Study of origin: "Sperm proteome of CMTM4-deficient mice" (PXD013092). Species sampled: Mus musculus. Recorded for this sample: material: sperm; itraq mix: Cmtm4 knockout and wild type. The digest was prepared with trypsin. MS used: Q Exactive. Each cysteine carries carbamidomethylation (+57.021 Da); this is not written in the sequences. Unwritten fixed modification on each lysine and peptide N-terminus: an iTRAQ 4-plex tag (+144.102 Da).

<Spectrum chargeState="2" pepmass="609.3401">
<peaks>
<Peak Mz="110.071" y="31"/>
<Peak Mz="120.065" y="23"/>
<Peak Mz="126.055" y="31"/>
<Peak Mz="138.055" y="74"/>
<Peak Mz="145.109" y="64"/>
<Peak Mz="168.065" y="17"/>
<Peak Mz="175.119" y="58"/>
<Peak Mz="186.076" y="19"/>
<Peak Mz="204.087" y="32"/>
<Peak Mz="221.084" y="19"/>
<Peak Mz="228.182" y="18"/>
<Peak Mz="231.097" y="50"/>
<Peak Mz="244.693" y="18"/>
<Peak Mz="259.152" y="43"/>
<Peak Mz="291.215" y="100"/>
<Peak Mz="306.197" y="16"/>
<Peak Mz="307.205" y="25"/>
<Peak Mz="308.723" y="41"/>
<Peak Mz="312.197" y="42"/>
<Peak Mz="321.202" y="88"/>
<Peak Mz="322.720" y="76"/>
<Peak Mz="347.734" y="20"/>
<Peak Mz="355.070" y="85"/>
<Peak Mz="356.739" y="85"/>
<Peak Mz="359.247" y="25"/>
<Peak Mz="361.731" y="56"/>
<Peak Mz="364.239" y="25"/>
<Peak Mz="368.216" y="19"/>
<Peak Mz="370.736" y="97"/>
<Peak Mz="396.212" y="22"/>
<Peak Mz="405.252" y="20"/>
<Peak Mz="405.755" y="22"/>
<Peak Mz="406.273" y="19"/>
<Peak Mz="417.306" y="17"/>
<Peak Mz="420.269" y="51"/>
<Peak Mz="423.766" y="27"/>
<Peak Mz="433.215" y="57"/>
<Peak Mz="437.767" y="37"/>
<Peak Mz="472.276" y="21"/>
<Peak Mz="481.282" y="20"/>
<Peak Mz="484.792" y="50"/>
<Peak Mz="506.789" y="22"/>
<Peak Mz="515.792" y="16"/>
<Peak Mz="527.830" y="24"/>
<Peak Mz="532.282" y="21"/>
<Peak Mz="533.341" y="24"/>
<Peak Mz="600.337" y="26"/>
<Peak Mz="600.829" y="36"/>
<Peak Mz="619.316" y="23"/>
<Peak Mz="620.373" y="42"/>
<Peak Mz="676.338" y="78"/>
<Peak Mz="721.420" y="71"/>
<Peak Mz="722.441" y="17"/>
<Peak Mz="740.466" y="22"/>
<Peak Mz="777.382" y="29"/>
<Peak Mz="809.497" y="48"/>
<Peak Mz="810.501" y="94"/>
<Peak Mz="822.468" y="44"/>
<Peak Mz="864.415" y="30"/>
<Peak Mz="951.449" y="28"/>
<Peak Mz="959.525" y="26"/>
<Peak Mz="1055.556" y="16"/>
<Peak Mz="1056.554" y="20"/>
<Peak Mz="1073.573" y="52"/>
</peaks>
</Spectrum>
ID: NHTTSIEK, probability 99%
Mods: only the fixed ones | Chemical formula: C46[13C]6H88N14[15N]2O17 | Calculated mass: 1216.6655 Da | Matched intensity: 22% | From protein: Maestro heat-like repeat-containing protein family member 2B (Mroh2b, Q7M6Y6) | Species: Mus musculus
Peak assignments:
imm(H)	110.071
cleaved tag	145.109
b1	259.152
y1	291.215
a2	368.216
b2	396.212
y3	533.341
precursor-H2O^2	600.337
precursor-NH3^2	600.829
y4	620.373
y5	721.420
y6	822.468
y7	959.525